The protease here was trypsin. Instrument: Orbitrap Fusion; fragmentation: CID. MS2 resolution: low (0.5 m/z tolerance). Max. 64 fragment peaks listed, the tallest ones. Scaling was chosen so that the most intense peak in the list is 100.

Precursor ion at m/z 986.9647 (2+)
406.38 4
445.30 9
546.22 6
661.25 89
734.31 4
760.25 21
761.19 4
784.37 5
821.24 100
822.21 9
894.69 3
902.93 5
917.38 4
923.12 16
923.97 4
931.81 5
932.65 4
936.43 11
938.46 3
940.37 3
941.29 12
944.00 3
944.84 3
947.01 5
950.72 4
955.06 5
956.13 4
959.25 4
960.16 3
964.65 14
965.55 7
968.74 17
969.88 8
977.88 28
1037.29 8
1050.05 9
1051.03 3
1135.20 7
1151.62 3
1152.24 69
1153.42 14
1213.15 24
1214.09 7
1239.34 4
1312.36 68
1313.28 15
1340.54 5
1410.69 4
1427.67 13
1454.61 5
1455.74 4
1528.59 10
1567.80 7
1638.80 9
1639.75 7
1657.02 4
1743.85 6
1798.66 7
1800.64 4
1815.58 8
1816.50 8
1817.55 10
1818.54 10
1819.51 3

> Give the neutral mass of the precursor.
Taking the proton mass 1.00728 off the m/z and then multiplying by 2 gives 1971.915 Da.

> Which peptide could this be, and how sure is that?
{"(tmt)-SQTDVYNDSTNLAC(cam)R": "99%"}

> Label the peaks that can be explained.
ion	m/z
y6	734.31
y7	821.24
y8	936.43
y9	1050.05
y10	1213.15
y11	1312.36
y12	1427.67
y13	1528.59
b2	445.30
b3	546.22
b4	661.25
b5	760.25
b6	923.12
b7	1037.29
b8	1152.24
b9	1239.34
b10	1340.54
b11	1454.61
b12	1567.80
b13	1638.80
b14	1798.66
precursor-H2O(2+)	977.88
b5 isotope	761.19
y7 isotope	822.21
b6 isotope	923.97
y9 isotope	1051.03
b8 isotope	1153.42
y10 isotope	1214.09
y11 isotope	1313.28
b11 isotope	1455.74
b13 isotope	1639.75

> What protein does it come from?
Spastin (SPAST, Q9UBP0), residues 207 to 221.

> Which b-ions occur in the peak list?
b2, b3, b4, b5, b6, b7, b8, b9, b10, b11, b12, b13 and b14.

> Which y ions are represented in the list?
y6, y7, y8, y9, y10, y11, y12 and y13.

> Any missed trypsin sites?
Missed cleavages: none.